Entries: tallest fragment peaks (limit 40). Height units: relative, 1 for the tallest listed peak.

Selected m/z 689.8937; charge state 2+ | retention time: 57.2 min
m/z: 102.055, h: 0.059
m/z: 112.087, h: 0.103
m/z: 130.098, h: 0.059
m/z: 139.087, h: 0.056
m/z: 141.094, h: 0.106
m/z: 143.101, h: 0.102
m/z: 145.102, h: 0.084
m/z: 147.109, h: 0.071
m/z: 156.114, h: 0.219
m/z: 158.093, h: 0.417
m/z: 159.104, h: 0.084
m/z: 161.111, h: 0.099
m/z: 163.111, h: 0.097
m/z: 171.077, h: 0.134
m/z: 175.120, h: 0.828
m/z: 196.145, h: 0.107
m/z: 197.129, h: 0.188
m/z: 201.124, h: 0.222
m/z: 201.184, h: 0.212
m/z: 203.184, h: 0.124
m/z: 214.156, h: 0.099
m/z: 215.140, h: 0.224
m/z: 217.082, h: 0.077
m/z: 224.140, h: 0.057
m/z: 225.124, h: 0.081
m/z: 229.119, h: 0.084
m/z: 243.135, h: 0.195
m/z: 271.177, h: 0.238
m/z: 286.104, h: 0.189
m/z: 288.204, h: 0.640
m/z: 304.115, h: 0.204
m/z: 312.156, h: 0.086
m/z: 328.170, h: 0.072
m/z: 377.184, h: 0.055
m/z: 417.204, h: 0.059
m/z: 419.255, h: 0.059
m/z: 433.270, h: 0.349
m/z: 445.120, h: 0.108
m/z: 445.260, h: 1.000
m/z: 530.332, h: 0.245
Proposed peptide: (+304.21)-QLSTDLELR, confident
PTMs: an iTRAQ 8-plex tag on the N-terminus
Chemical formula: C52[13C]7H103N16[15N]O20
Calculated monoisotopic mass: 1377.7770 Da
Precursor mass error: -3.0 ppm
Share of listed intensity explained: 44%
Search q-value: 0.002
Order not fixed by the main ion series: L2-D5, L6-E7
Identified fragments: 102.055: imm. E, 112.087: imm. R-NH3, 158.093: y_1-NH3, 175.120: y_1, 271.177: y_2-NH3, 286.104: STD-H2O internal, 288.204: y_2, 304.115: STD internal, 417.204: LSTD internal, 433.270: b_1, 530.332: y_4

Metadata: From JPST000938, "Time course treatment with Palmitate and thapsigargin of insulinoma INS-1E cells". The biological source of the sample is Rattus rattus. Experimental condition: material: INS-1E insulinoma cells; strain: INS-1E. Enzymatic digestion was performed using trypsin. The peptide ions were fragmented by HCD; the mass spectrometer was LTQ Orbitrap Velos.